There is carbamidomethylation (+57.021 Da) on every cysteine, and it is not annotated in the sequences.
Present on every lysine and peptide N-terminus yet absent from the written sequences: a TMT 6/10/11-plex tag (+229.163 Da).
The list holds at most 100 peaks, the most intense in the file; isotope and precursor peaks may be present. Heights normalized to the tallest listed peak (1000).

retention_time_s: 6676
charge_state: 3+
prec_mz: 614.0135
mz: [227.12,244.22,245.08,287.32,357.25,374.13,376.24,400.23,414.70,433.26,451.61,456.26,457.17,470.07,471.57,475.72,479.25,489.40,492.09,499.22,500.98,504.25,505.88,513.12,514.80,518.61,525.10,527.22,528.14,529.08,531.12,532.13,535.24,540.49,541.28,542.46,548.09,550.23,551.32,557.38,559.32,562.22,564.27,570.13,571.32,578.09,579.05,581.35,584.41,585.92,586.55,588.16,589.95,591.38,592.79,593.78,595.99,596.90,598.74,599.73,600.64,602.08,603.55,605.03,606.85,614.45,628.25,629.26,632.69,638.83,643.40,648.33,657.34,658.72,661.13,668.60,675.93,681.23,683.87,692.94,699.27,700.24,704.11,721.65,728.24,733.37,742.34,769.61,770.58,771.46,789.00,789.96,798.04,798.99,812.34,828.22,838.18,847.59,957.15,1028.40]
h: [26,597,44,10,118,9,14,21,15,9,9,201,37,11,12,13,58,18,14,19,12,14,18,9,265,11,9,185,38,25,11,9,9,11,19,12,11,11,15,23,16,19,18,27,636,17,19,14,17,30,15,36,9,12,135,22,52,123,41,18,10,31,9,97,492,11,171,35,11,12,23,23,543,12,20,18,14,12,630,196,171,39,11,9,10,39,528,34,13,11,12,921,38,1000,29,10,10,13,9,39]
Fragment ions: y2 +PQ (244.22); y3 +I (357.25); y4 +V (456.26); y5 +A (527.22); y6 +T (628.25); y7 +A (699.27); y8 +L (812.34); b8 (1028.40); b8^2+ (514.80); b9^2+ +L (571.32); b10^2+ +A (606.85); b11^2+ +T (657.34); b12^2+ +A (692.94); b13^2+ +V (742.34); b14^2+ +I (798.99); b11-18^2+ (648.33); b12-18^2+ (683.87); b13-18^2+ (733.37); b14-18^2+ (789.96); y4 13C (457.17); y5 13C (528.14); y6 13C (629.26); y7 13C (700.24)
Top candidate: EIADLGEALATAVIPQ
Probability correct: 0.90
Molecular formula: C79[13C]4H139N18[15N]O27
Error: -0.3 ppm
Bond coverage: 7 of 15
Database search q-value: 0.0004
Source protein: Alanine--tRNA ligase, cytoplasmic (Aars1, Q8BGQ7)
Organism: Mus musculus
Measured neutral mass: 1839.019 Da
Specificity: one end was not made by the enzyme
Order not fixed by the main ion series: E1-A8, P15-Q16

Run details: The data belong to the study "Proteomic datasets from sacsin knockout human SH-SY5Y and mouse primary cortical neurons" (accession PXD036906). Source species: Mus musculus. Digestion was done with trypsin. The experiment used CID for fragmentation. The fragment scans are low resolution (about ±0.5 m/z).